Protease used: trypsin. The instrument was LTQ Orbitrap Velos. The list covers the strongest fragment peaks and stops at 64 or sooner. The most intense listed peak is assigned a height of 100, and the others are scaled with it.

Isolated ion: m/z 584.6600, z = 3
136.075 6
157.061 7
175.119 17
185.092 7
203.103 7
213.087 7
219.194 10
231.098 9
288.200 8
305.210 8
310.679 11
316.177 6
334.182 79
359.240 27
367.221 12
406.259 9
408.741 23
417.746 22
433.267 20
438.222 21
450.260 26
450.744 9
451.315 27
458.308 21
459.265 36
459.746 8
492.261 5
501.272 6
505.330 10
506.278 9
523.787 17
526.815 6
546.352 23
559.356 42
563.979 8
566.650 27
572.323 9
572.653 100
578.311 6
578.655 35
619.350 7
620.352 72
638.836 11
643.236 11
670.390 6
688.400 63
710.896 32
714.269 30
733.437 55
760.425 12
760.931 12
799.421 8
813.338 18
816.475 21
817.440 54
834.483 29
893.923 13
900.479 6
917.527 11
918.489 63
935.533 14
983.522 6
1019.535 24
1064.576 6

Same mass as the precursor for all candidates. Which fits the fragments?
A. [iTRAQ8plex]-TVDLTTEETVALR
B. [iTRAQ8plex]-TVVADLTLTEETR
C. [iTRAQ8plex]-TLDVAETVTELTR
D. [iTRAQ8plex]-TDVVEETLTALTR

Answer: A ([iTRAQ8plex]-TVDLTTEETVALR). Matches among the b and y ions: 17 for A, 3 for B, 5 for C and 3 for D.

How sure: secure, 99%
Explained peaks:
| m/z | ion |
|---|---|
| 175.119 | y1+ |
| 288.200 | y2+ |
| 359.240 | y3+ |
| 458.308 | y4+ |
| 559.356 | y5+ |
| 688.400 | y6+ |
| 817.440 | y7+ |
| 918.489 | y8+ |
| 459.746 | y8++ |
| 1019.535 | y9+ |
| 406.259 | b1+ |
| 505.330 | b2+ |
| 620.352 | b3+ |
| 733.437 | b4+ |
| 834.483 | b5+ |
| 935.533 | b6+ |
| 1064.576 | b7+ |
| 670.390 | y6-H2O+ |
| 799.421 | y7-H2O+ |
| 900.479 | y8-H2O+ |
| 450.744 | y8-H2O++ |
| 501.272 | y9-H2O++ |
| 816.475 | b5-H2O+ |
| 917.527 | b6-H2O+ |
| 578.655 | parent-H2O+++ |
| 185.092 | TT-H2O internal |
| 203.103 | TT internal |
| 213.087 | TE-H2O internal |
| 231.098 | TE internal |
| 305.210 | intact tag |